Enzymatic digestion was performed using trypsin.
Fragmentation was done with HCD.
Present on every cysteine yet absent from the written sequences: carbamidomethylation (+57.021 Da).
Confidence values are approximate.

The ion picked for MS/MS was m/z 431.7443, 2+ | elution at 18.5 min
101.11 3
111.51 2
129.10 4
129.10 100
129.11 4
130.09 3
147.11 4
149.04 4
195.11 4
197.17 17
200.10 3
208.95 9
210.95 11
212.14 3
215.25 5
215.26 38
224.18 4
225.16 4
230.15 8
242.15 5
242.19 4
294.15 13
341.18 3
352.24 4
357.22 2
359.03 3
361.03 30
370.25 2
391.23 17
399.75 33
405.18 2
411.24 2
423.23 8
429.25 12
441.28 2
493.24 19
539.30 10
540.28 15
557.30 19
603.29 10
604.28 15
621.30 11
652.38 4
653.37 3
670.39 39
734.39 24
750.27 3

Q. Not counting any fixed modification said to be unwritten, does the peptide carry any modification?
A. Yes, it has oxidation on M6.

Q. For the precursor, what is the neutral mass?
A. The m/z less the proton mass (1.00728), all multiplied by 2, is 861.474 Da.

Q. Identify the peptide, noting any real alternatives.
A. KLQAQM[+15.9949]K
Reliability: 0.99

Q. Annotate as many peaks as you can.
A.
  129.10 y1-H2O
  670.39 y6-CH4SO
  399.75 parent-CH4SO^2
  734.39 y6
  493.24 y4
  557.30 y5-CH4SO
  604.28 y5-NH3
  294.15 y2
  429.25 y4-CH4SO
  621.30 y5
  230.15 y2-CH4SO
  423.23 parent-NH3^2
  225.16 b2-NH3
  652.38 b6-CH4SO
  352.24 b3-H2O
  224.18 b2-H2O
  147.11 y1
  242.19 b2
  212.14 b4-H2O^2
  130.09 y1-NH3
  101.11 a1
  370.25 b3
  441.28 b4
  405.18 y3-NH3

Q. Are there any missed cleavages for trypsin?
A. 1, after K1.